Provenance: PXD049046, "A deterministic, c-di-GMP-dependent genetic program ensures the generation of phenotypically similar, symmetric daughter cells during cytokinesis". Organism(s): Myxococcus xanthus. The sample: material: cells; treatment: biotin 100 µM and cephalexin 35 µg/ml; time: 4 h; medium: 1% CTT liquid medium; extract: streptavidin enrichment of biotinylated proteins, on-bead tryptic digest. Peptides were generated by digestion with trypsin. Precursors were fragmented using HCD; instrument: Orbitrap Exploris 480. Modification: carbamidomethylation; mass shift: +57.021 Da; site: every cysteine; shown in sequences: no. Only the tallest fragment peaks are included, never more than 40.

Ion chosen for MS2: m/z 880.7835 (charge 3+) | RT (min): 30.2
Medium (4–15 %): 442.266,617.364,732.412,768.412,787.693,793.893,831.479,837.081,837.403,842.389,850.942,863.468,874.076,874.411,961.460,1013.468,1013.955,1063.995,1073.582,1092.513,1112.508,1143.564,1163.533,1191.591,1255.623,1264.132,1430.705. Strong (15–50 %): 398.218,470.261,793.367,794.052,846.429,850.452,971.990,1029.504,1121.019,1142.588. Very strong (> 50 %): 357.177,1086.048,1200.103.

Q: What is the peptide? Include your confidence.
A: IQDILDNEIRPAVAMDGGDITLDR (firm)

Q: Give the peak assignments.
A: y22++ (1200.103), y20++ (1086.048), b3 (357.177), y19++ (1029.504), y21++ (1142.588), y18++ (971.990), y8 (846.429), y16++ (850.452), b4 (470.261), y11 (1163.533), y9 (961.460), y5 (617.364), a4 (442.266), y23-NH3++ (1255.623), y22-NH3++ (1191.591), y10 (1092.513), y14 (1430.705), y23++ (1264.132), y15++ (793.893)

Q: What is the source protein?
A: NifU family protein (HNV28_33675, A0A7Y4IPX1), residues 120 to 143.

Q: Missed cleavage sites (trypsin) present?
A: No, none.

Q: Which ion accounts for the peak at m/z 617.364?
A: The peak at m/z 617.364 is y5: the last 5 residues (ITLDR), charge 1+.

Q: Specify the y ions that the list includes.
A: y5, y8, y9, y10, y11, y14, y15, y16, y18, y19, y20, y21, y22 and y23.